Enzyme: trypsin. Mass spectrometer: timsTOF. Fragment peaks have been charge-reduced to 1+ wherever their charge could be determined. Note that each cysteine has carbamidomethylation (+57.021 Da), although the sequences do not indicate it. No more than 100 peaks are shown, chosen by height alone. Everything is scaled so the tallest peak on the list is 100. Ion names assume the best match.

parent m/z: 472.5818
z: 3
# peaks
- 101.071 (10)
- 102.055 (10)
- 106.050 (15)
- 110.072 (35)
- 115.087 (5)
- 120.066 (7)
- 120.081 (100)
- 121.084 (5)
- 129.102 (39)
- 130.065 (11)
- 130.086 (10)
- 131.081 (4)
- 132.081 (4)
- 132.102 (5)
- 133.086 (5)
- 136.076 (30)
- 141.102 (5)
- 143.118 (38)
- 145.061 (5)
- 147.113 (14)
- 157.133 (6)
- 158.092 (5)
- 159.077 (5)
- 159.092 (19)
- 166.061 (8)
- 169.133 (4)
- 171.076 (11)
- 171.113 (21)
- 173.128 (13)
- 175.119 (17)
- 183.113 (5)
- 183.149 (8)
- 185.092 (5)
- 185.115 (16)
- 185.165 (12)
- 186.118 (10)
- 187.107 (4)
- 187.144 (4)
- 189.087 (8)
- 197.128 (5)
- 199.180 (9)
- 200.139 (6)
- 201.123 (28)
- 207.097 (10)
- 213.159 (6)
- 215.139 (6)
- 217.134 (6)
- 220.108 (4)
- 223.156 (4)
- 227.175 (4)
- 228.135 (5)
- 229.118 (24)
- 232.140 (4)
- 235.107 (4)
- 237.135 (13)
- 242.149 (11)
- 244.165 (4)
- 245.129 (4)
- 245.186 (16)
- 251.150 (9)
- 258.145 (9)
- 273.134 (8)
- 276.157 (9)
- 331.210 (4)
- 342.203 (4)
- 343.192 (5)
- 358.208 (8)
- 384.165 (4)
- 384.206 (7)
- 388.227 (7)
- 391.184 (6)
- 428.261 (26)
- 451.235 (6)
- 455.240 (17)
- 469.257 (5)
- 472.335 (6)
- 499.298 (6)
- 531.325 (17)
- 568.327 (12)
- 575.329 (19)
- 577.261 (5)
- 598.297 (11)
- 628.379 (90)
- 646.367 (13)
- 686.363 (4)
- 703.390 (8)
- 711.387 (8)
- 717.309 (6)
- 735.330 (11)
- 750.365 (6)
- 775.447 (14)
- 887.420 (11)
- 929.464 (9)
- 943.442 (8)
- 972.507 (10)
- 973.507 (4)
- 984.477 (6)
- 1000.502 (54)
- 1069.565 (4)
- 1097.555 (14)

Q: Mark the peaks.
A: y1 = 147.113; y2 = 276.157; y3 = 391.184; y4 = 577.261; y6 = 735.330; b2 = 237.135; b3 = 384.206; b4 = 455.240; b5 = 568.327; y1-H2O = 129.102; y1-NH3 = 130.086; y2-H2O = 258.145; y6-H2O = 717.309; int. HFAL = 469.257; Imm-E = 102.055; Imm-H = 110.072; Imm-F = 120.081; Imm-W = 159.092; Imm-F isotope = 121.084

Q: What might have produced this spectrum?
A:
1. VHFALLGTWDEK (99%)

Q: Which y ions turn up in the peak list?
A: y1, y2, y3, y4 and y6.

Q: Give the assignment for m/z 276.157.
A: The ion observed at m/z 276.157 is y2. It represents the last 2 residues (EK), charge 1+.

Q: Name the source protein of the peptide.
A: Oxysterol-binding protein 1 (Osbp, Q3B7Z2), residues 636 to 647.